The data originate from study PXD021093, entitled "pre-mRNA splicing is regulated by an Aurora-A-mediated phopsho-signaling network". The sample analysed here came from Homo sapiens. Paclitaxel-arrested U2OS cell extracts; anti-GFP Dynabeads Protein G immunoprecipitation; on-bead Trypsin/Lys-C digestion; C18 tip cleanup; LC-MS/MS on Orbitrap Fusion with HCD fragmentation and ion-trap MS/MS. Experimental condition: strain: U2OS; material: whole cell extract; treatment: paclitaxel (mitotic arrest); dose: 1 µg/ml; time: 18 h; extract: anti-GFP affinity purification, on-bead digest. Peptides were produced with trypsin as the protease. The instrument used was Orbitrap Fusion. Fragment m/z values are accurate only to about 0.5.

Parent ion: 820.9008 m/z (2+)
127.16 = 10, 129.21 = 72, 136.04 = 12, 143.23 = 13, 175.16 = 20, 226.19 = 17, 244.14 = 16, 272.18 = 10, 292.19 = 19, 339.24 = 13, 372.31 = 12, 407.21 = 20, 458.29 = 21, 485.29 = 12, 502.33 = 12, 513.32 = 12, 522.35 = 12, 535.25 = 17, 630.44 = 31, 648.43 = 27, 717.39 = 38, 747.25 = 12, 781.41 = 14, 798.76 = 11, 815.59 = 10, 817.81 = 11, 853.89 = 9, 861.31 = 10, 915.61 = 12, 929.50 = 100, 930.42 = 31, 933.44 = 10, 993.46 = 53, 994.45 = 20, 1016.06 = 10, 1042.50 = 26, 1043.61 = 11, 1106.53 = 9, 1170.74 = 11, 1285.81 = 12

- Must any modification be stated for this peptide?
  Yes, this peptide carries oxidation on M12.

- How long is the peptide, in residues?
  Length: 14 residues.

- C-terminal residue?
  R, arginine.

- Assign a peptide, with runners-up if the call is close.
  #1 YKDKLPDSGDSM[+15.9949]LR, firm

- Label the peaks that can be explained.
  175.16 y1
522.35 y4
781.41 y7
993.46 y9
1106.53 y10
292.19 b2
407.21 b3
535.25 b4
648.43 b5
630.44 b5-H2O
929.50 b8-H2O
717.39 a6
930.42 b8-H2O isotope
994.45 y9 isotope

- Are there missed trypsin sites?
  No cut occurred after K2 and K4, so the count is 2.

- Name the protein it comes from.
  Centrosomal protein of 192 kDa (CEP192, Q8TEP8), residues 701 to 714.

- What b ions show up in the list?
  b2, b3, b4 and b5.

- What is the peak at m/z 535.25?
  It is b4 at m/z 535.25: the first 4 residues (YKDK), charge 1+.